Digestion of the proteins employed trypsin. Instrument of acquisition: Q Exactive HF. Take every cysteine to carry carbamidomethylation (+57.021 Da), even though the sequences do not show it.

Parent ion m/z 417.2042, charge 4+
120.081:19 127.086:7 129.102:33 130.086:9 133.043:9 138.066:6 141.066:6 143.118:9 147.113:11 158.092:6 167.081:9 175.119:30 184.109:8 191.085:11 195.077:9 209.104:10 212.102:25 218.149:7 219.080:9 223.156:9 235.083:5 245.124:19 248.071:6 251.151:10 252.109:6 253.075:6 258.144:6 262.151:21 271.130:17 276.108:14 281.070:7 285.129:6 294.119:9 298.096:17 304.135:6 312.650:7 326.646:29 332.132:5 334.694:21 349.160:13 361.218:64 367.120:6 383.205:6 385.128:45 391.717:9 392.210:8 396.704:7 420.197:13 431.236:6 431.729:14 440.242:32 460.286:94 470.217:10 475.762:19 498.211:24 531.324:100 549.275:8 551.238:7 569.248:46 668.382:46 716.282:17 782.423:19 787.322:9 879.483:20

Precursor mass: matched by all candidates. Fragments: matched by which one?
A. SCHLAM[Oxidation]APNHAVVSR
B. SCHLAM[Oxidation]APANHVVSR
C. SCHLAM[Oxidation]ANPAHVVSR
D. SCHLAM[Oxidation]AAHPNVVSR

It is A, SCHLAM[Oxidation]APNHAVVSR.

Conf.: 0.99
Ion assignments: 531.32 -> y5; 460.29 -> y4; 361.22 -> y3; 569.25 -> b5; 668.38 -> y6; 385.13 -> b3; 440.24 -> y8^2+; 175.12 -> y1; 212.10 -> int PN; 498.21 -> b4; 262.15 -> y2; 334.69 -> y6^2+; 879.48 -> y8; 475.76 -> y9^2+; 245.12 -> y2-NH3; 782.42 -> y7; 716.28 -> b6; 298.10 -> int CH; 431.73 -> y8-NH3^2+; 420.20 -> int APNH; 349.16 -> int PNH; 191.09 -> int AM[Oxidation]-CO; 251.15 -> int HL; 470.22 -> a4; 209.10 -> int HA; 787.32 -> b7; 223.16 -> int HL-CO; 219.08 -> int AM[Oxidation]; 391.72 -> y7^2+; 133.04 -> C(cam) immonium; 549.28 -> y10^2+; 184.11 -> int PN-CO; 551.24 -> b5-H2O; 431.24 -> y8-H2O^2+; 383.21 -> y7-NH3^2+; 252.11 -> int NH; 158.09 -> y1-NH3; 367.12 -> b3-H2O; 285.13 -> b5^2+; 248.07 -> b2